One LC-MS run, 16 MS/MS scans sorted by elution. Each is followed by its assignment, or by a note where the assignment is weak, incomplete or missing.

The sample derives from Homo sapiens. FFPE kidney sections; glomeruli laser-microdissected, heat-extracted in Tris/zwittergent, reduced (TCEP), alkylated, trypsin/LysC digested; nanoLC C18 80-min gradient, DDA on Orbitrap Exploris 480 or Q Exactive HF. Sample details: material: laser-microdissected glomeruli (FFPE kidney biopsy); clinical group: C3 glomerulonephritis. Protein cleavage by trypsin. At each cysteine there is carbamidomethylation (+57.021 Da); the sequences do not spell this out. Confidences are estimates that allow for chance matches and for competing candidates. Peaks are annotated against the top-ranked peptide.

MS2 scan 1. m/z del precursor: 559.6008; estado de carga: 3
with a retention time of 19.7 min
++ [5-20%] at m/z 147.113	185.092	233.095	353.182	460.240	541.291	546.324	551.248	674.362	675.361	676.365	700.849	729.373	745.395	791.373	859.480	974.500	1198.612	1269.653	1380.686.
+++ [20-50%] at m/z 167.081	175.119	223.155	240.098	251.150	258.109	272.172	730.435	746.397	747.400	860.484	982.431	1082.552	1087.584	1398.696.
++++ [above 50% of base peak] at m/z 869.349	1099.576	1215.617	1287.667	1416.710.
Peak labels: y1 +R at 175.119 | y5 at 730.435 | y7 +ED at 974.500 | y8 +L at 1087.584 | y10 +AE at 1287.667 | y11 +E at 1416.710 | y9-H2O at 1198.612 | y10-H2O at 1269.653 | y11-H2O at 1398.696 | a2 at 233.095
Candidates:
  EMEAELEDERK(+14.02)QR | 65%
  EMEAELEDER(+14.02)KQR | 10%
  EMEAELEDE(+14.02)RKQR | 10%
  anything else | 15%
The fragments leave the site open.
From protein: Myosin-9 (MYH9, P35579)
Taxon: Homo sapiens
Precursor neutral mass: 1675.781 Da

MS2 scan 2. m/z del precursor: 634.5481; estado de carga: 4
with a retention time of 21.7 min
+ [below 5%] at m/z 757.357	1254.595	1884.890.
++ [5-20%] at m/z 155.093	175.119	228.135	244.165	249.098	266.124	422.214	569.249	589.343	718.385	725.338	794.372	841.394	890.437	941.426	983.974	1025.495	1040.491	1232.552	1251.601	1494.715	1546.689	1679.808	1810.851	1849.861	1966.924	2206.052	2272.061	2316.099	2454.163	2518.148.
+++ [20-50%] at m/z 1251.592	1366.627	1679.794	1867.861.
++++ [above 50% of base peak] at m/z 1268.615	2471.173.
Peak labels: nothing assigned
Candidates: no confident match
Precursor neutral mass: 2534.163 Da

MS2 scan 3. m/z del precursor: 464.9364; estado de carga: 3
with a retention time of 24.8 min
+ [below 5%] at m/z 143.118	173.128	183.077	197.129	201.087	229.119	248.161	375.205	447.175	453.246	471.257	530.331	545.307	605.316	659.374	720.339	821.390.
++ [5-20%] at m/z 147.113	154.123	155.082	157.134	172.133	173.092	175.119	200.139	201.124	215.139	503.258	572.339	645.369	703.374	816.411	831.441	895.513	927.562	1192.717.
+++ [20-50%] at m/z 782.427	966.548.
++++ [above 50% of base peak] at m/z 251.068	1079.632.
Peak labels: y1 +R at 175.119 | y4 +EAQ at 503.258 | y5 +K(+14.02) at 645.369 | y6 +H at 782.427 | y7 +I at 895.513 | y8 +A at 966.548 | y9 +L at 1079.632 | y10 +I at 1192.717 | b2 +EA at 201.087 | b2-H2O at 183.077 | a2 at 173.092 | int. K(+14.02)EAQ at 471.257
Candidates:
  EAILAIHK(+14.02)EAQR | 90%
Calculated monoisotopic mass: 1391.7885 Da
Mass error: -0.8 ppm
Matched intensity: 46%
From protein: Alpha-actinin-4 (ACTN4, O43707)
Taxon: Homo sapiens
Precursor neutral mass: 1391.787 Da

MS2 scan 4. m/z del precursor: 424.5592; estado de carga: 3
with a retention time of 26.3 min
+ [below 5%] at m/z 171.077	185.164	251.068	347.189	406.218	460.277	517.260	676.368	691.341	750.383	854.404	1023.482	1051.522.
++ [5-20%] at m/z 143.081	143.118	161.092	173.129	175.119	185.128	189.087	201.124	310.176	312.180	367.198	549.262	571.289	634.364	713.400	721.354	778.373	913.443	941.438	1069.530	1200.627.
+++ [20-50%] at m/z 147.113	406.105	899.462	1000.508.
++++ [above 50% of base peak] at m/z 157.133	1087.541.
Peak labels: y1 +K at 147.113 | y2 +Y at 310.176 | y3 +G at 367.198 | y5 +GF at 571.289 | y6 +K(+14.02) at 713.400 | y8 +GE at 899.462 | y9 +T at 1000.508 | y10 +S at 1087.541 | y11 +L at 1200.627 | b2 +AL at 185.128 | y10-H2O at 1069.530 | a2 at 157.133 | int. ST-CO at 161.092 | int. ST-H2O at 171.077 | int. LS-CO at 173.129 | int. ST at 189.087 | int. LS at 201.124
Candidates:
  ALSTGEK(+14.02)GFGYK | 90%
Calculated monoisotopic mass: 1270.6558 Da
Mass error: +0.0 ppm
Matched intensity: 67%
From protein: Peptidyl-prolyl cis-trans isomerase A (PPIA, P62937)
Taxon: Homo sapiens
Precursor neutral mass: 1270.656 Da

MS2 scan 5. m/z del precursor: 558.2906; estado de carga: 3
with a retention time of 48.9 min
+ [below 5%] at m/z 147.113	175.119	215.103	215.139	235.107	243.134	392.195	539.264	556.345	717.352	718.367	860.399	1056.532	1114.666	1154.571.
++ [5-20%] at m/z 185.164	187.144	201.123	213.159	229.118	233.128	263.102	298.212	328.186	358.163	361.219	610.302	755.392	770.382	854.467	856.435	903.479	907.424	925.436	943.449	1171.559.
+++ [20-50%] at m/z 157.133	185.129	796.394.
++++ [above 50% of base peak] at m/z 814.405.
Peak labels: y1 +K at 147.113 | y3 +NM at 392.195 | y4 +F at 539.264 | y5 +A at 610.302 | y7 +SY at 860.399 | b2 +IA at 185.129 | y14-H2O^2+ at 770.382 | a2 at 157.133
Candidates:
  IAAKNALESYAFNMK at M+2 | 80%
  anything else | 20%
Precursor neutral mass: 1671.850 Da (M+2 peak)

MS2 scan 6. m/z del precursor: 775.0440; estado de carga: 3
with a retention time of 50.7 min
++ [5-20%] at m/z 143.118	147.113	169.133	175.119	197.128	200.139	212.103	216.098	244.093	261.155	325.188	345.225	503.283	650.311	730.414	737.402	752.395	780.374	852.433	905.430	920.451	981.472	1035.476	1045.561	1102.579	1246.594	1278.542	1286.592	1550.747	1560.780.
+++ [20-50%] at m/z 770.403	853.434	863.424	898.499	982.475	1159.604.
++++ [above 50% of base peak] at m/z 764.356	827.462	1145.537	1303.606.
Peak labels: y1 +K at 147.113 | y2 +N at 261.155 | y4 +LE at 503.283 | y6 +NI at 730.414 | y7 +P at 827.462 | y8 +A at 898.499 | y9 +F at 1045.561 | y10 +G at 1102.579 | y11 +G at 1159.604 | y15^2+ at 780.374 | b6 at 650.311 | b7 +N at 764.356 | b8 +V at 863.424 | b9 +G at 920.451 | b10 +D at 1035.476 | b13 +EGG at 1278.542 | int. GK(+14.02) at 200.139 | int. PN at 212.103 | int. TN at 216.098 | int. EN at 244.093 | int. PNI at 325.188
Candidates:
  YGK(+14.02)DATNVGDEGGFAPNILENK | 75%
  YGKD(+14.02)ATNVGDEGGFAPNILENK | 10%
  anything else | 15%
The fragments leave the site open.
From protein: Alpha-enolase (ENO1, P06733)
Taxon: Homo sapiens
Precursor neutral mass: 2322.110 Da

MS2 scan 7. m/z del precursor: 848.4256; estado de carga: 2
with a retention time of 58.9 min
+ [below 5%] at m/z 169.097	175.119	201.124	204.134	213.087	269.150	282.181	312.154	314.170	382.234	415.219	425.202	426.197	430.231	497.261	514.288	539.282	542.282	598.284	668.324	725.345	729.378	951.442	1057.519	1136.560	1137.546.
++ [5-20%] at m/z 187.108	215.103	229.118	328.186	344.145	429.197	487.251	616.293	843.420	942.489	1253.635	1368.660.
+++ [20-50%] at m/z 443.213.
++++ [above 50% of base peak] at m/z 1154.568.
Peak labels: nothing assigned
Candidates: not identified
Precursor neutral mass: 1694.837 Da

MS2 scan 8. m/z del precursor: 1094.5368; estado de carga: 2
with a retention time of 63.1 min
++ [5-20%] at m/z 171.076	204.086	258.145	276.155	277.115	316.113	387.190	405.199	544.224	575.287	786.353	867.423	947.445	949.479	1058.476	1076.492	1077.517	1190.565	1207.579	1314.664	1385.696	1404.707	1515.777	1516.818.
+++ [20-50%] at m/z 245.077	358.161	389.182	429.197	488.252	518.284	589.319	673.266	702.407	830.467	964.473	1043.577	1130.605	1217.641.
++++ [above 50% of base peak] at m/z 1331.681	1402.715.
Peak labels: y2 +EK at 276.155 | y3 +E at 405.199 | y4 +L at 518.284 | y5 +A at 589.319 | y6 +L at 702.407 | y8 +GA at 830.467 | y10 +GK(+27.99) at 1043.577 | y11 +S at 1130.605 | y12 +S at 1217.641 | y13 +N at 1331.681 | y14 +A at 1402.715 | b2 +DE at 245.077 | b3 +L at 358.161 | b4 +A at 429.197 | b5 +D at 544.224 | b6 +E at 673.266 | b7 +I at 786.353 | y2-H2O at 258.145 | y3-H2O at 387.190 | y13-NH3 at 1314.664 | y14-NH3 at 1385.696 | int. ADE at 316.113
Candidates:
  DELADEIANSSGK(+27.99)GALALEEK | 90%
Calculated monoisotopic mass: 2187.0543 Da
Mass error: +2.2 ppm
Matched intensity: 71%
From protein: Myosin-9 (MYH9, P35579)
Taxon: Homo sapiens
Precursor neutral mass: 2187.059 Da

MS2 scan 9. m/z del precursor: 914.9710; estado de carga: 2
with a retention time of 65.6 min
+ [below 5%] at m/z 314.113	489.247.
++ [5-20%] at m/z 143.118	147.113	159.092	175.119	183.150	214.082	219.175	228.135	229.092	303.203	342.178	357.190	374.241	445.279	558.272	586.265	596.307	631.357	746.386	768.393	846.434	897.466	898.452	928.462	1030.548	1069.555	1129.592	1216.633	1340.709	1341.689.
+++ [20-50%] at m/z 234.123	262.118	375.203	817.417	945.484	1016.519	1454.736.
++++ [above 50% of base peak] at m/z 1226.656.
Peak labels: y1 +K at 147.113 | y2 +K(+27.99) at 303.203 | y3 +A at 374.241 | y4 +A at 445.279 | y5 +W at 631.357 | y6 +D at 746.386 | y7 +A at 817.417 | y8 +Q at 945.484 | y9 +A at 1016.519 | y10 +L at 1129.592 | y11 +P at 1226.656 | y12 +N at 1340.709 | y13 +N at 1454.736 | b2 +NF at 262.118 | b3 +I at 375.203 | b4 +N at 489.247 | y8-NH3 at 928.462 | b3-H2O at 357.190 | b5-NH3 at 586.265 | a2 at 234.123 | int. IN at 228.135 | int. NN at 229.092 | int. INN at 342.178 | int. PLAQAD at 596.307 | Imm-W at 159.092
Candidates:
  NFINNPLAQADWAAK(+27.99)K | 90%
Calculated monoisotopic mass: 1827.9268 Da
Mass error: +0.4 ppm
Matched intensity: 82%
From protein: Myosin-9 (MYH9, P35579)
Taxon: Homo sapiens
Precursor neutral mass: 1827.927 Da

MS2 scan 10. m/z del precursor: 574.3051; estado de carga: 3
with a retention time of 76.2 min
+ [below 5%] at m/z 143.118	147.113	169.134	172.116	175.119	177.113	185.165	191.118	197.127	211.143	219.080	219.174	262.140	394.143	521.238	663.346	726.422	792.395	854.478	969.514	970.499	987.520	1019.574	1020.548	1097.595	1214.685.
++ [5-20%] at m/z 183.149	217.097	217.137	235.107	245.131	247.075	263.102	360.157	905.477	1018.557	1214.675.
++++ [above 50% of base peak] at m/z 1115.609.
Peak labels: y1 +K at 147.113 | y2 +D at 262.140 | y4 +MQ at 521.238 | y5 +K(+14.02) at 663.346 | y6 +E at 792.395 | y7 +L at 905.477 | y8 +I at 1018.557 | y9 +P at 1115.609 | y10 +V at 1214.685 | b2 +FD at 263.102 | b3 +M at 394.143 | y9-H2O at 1097.595 | a2 at 235.107 | int. VP-CO at 169.134 | int. PI-CO at 183.149 | int. VP at 197.127 | int. PI at 211.143 | int. MI-CO at 217.137 | int. DM-CO at 219.080 | int. MI at 245.131 | int. DM at 247.075 | int. DMI at 360.157 | int. PILEK(+14.02)M at 726.422
Candidates:
  FDMIVPILEK(+14.02)MQDK | 90%
Calculated monoisotopic mass: 1719.8940 Da
Mass error: -0.3 ppm
Matched intensity: 83%
From protein: Scaffold protein ILK (ILK, Q13418)
Taxon: Homo sapiens
Precursor neutral mass: 1719.893 Da

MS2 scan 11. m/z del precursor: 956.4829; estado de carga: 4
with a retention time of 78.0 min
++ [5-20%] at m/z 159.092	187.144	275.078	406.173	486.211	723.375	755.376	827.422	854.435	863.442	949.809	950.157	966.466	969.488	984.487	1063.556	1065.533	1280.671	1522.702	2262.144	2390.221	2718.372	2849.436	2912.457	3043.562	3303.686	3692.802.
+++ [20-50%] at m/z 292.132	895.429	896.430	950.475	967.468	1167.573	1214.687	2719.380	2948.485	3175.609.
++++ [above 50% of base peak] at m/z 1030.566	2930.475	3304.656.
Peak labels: nothing assigned
Candidates: none found
Precursor neutral mass: 3821.902 Da

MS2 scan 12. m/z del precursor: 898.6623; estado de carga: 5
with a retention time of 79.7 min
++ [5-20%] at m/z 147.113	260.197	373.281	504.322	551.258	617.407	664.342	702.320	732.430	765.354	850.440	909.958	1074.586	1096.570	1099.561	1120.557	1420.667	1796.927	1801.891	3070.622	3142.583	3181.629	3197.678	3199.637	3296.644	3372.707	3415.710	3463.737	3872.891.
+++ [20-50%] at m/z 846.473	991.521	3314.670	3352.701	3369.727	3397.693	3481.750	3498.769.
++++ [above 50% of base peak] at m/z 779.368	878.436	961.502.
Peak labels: y1 +K at 147.113 | y2 +I at 260.197 | y3 +L at 373.281 | y4 +M at 504.322 | y5 +I at 617.407 | y6 +D at 732.430 | y7 +N at 846.473 | y8 +D at 961.502 | y9 +L at 1074.586 | y16^2+ at 909.958 | y30 at 3369.727 | y31 +E at 3498.769 | b5 at 551.258 | b6 +I at 664.342 | b7 +D at 779.368 | b8 +V at 878.436 | b9 +L at 991.521 | b10 +E at 1120.557 | b13 +GNE at 1420.667 | b30 at 3314.670 | b31 +T at 3415.710 | b35 at 3872.891 | y16-NH3 at 1801.891 | y28-NH3 at 3181.629 | y30-NH3 at 3352.701 | y31-NH3 at 3481.750 | b13-NH3^2+ at 702.320 | b30-H2O at 3296.644 | b31-H2O at 3397.693 | a8 at 850.440
Candidates:
  LGEHNIDVLEGNEQFINAAK(+14.02)IITHPNFNGNTLDNDIMLIK | 30%
  anything else | 70%
Precursor neutral mass: 4488.275 Da

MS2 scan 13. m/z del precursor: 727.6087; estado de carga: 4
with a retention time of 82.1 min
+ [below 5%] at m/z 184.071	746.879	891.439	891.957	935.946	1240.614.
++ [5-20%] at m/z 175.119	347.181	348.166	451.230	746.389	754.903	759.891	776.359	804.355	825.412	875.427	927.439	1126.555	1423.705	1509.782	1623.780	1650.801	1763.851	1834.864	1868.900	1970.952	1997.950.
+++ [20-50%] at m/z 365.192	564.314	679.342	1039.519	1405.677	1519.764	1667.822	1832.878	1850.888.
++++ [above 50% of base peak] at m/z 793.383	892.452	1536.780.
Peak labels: y1 +R at 175.119 | y3 +FE at 451.230 | y4 +I at 564.314 | y5 +D at 679.342 | y6 +N at 793.383 | y7 +V at 892.452 | y8 +F at 1039.519 | y9 +S at 1126.555 | b3 +QVH at 365.192 | b14 at 1423.705 | b15 +I at 1536.780 | b16 +M at 1667.822 | b17^2+ +N at 891.439 | b18 +S at 1868.900 | y6-NH3 at 776.359 | y7-NH3 at 875.427 | b3-H2O at 347.181 | b3-NH3 at 348.166 | b14-H2O at 1405.677 | b15-NH3 at 1519.764 | b15-H2O^2+ at 759.891 | b16-NH3 at 1650.801 | b16-H2O^2+ at 825.412 | b17-H2O at 1763.851 | b18-H2O at 1850.888 | b19-H2O at 1997.950
Candidates:
  QVHPDTGISSK(+14.02)AMGIMNSFVNDIFER | 30%
  anything else | 70%
Precursor neutral mass: 2906.406 Da

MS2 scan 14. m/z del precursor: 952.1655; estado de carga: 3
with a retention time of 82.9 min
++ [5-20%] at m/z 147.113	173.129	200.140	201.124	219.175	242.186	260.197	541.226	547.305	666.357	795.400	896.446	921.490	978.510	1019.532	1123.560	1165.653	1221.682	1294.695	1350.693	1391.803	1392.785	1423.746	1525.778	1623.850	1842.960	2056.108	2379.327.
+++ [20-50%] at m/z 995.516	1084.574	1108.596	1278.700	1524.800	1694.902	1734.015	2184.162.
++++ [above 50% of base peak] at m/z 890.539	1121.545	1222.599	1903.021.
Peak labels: y1 +K at 147.113 | y2 +L at 260.197 | y7 at 890.539 | y9 +FQ at 1165.653 | y10 +E at 1294.695 | y11 +E at 1423.746 | y12 +T at 1524.800 | y13 +V at 1623.850 | y14 +A at 1694.902 | y15^2+ +F at 921.490 | y17 +TI at 2056.108 | y18 +Q at 2184.162 | b2 +LS at 201.124 | y2-H2O at 242.186 | y17-H2O^2+ at 1019.532 | b5-NH3 at 541.226 | b9-H2O at 995.516 | a2 at 173.129
Candidates:
  LSENNIQTIFAVTEEFQPVYK(+14.02)ELK | 75%
  LSENNIQTIFAVTEEFQPVYKE(+14.02)LK | 10%
  anything else | 15%
The fragments leave the site open.
From protein: Integrin beta-1 (ITGB1, P05556)
Taxon: Homo sapiens
Precursor neutral mass: 2853.475 Da

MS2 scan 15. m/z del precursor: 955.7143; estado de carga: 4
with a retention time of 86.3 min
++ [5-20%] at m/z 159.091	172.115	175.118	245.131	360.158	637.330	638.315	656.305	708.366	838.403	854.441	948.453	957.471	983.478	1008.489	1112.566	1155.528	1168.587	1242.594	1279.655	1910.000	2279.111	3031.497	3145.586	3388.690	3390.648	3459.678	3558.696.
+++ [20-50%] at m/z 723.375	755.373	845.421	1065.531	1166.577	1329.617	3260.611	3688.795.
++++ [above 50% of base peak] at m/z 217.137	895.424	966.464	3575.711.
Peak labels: y6 at 637.330 | y7 +A at 708.366 | y8 +H at 845.421 | y9 +Y at 1008.489 | y11 +SF at 1242.594 | y12 +S at 1329.617 | y20 at 2279.111 | y28 at 3145.586 | y29 +D at 3260.611 | y32 +DAE at 3575.711 | y33 +L at 3688.795 | b2 +ML at 245.131 | b3 +D at 360.158 | y12-H2O^2+ at 656.305 | y32-NH3 at 3558.696 | b11-H2O at 1155.528 | a2 at 217.137
Candidates:
  MLDAEDIVNTARPDEK(+14.02)AIMTYVSSFYHAFSGAQK | 25%
  anything else | 75%
Precursor neutral mass: 3818.828 Da

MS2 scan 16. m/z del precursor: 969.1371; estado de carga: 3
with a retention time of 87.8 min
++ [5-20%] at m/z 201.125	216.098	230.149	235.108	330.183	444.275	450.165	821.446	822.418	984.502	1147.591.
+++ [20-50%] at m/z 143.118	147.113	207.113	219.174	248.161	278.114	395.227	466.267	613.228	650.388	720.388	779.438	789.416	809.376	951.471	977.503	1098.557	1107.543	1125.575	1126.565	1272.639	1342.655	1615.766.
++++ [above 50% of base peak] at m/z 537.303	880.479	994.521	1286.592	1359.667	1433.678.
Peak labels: y1 +K at 147.113 | y2 +T at 248.161 | y3 +F at 395.227 | y4 +A at 466.267 | y5 +A at 537.303 | y6 +L at 650.388 | y7 +E at 779.438 | y8 +T at 880.479 | y9 +N at 994.521 | y10 +M at 1125.575 | y11 +F at 1272.639 | y12 +S at 1359.667 | b4 at 450.165 | b5 +Y at 613.228 | b11 at 1286.592 | b12 +F at 1433.678 | y2-H2O at 230.149 | y9-NH3 at 977.503 | y10-H2O at 1107.543 | y12-NH3 at 1342.655 | b14-H2O at 1615.766 | int. LS at 201.125 | int. SF-CO at 207.113 | int. NT at 216.098 | int. SF at 235.108 | int. YN at 278.114
Candidates:
  DGYNYTLSK(+14.02)TEFLSFMNTELAAFTK | 75%
  DGYNYTLSKTE(+14.02)FLSFMNTELAAFTK | 10%
  anything else | 15%
The fragments leave the site open.
From protein: Protein S100-A11 (S100A11, P31949)
Taxon: Homo sapiens
Precursor neutral mass: 2904.389 Da